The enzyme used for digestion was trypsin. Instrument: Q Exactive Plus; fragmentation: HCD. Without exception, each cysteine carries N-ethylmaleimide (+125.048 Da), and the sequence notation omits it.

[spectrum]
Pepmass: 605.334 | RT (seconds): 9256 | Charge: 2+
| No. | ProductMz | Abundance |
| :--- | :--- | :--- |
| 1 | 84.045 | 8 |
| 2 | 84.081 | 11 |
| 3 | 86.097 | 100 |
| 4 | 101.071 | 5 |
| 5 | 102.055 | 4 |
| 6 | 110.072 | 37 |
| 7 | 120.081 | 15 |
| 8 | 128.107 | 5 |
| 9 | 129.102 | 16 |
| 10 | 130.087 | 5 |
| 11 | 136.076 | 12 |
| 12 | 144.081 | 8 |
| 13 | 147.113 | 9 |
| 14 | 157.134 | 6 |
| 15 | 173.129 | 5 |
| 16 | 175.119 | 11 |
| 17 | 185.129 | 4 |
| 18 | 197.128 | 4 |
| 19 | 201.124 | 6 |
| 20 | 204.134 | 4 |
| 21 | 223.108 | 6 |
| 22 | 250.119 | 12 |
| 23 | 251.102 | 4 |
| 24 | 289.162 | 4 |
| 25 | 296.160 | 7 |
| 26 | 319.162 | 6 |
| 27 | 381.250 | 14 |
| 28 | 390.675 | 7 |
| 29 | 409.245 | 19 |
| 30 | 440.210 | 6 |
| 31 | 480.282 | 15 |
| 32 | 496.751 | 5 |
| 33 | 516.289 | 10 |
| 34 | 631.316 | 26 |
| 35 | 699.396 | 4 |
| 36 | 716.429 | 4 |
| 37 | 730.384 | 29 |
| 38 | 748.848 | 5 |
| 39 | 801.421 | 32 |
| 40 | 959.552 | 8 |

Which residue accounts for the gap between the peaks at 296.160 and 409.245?
The distance between the peaks is 113.085, which fits the residue mass of leucine or isoleucine (L/I), 113.084.

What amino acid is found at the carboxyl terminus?
R, that is, arginine.

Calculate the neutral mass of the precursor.
1208.653 Da, i.e. (m/z − 1.00728) × 2.

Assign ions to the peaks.
175.119 is y1, 289.162 is y2, 516.289 is y4, 631.316 is y5, 730.384 is y6, 801.421 is y7, 296.160 is b3, 409.245 is b4, 480.282 is b5, 84.045 is a1, 197.128 is a2, 381.250 is a4, 157.134 is internal LA-CO, 185.129 is internal LA, 86.097 is L/I immonium, 101.071 is Q immonium

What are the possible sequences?
1. (pyro)-QLALAVDQVNR - secure

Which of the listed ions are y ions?
y1, y2, y4, y5, y6 and y7.

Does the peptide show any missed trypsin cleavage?
Missed sites: 0.